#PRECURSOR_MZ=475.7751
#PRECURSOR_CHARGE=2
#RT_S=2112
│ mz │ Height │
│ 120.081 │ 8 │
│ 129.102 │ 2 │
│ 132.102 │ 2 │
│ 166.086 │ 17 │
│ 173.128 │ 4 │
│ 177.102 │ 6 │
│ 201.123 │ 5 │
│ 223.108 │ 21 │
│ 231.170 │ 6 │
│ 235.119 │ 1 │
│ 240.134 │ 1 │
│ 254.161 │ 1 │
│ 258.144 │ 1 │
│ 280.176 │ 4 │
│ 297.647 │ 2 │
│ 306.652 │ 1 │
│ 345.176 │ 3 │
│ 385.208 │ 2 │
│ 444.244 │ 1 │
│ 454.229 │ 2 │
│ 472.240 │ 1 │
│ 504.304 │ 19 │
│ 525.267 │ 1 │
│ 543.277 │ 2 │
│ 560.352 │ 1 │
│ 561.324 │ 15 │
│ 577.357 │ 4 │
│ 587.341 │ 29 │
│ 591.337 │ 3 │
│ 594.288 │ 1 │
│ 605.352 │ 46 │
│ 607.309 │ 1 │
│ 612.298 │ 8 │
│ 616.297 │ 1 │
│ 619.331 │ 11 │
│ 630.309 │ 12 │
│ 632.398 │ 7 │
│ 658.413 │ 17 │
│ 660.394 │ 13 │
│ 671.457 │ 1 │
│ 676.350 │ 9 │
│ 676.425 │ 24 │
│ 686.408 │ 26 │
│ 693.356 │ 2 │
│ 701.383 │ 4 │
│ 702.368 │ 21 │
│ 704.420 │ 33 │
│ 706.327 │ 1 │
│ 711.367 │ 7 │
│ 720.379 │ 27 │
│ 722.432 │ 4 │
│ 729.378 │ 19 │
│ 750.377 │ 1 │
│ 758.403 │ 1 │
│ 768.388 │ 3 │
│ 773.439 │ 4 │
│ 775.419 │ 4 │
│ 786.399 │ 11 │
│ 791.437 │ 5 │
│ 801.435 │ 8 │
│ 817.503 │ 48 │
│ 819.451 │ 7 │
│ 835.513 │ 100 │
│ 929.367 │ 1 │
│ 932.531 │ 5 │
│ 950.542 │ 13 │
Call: LDRPHTVL 60%; or DPRIHTVL 10%
The fragments do not clearly separate these candidates.
Observed mass: 949.536 Da
Interpreted peaks, assuming the first:
y1 132.102
a2 201.123
y2 231.170
a5 591.337
b5 619.331
b6-H2O 702.368
y6-H2O 704.420
b6 720.379
y6 722.432
b7-H2O 801.435
b7 819.451
prec 950.542

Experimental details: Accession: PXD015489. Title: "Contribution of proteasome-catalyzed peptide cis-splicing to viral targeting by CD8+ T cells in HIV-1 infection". The sample was taken from Homo sapiens. Conditions of this sample: strain: C8166; material: T cell line cells; treatment: uninfected; extract: HLA class I-bound peptides (W6/32 immunoprecipitation). Data were acquired on peptides that had not been treated with a protease. Instrument: Orbitrap Fusion Lumos.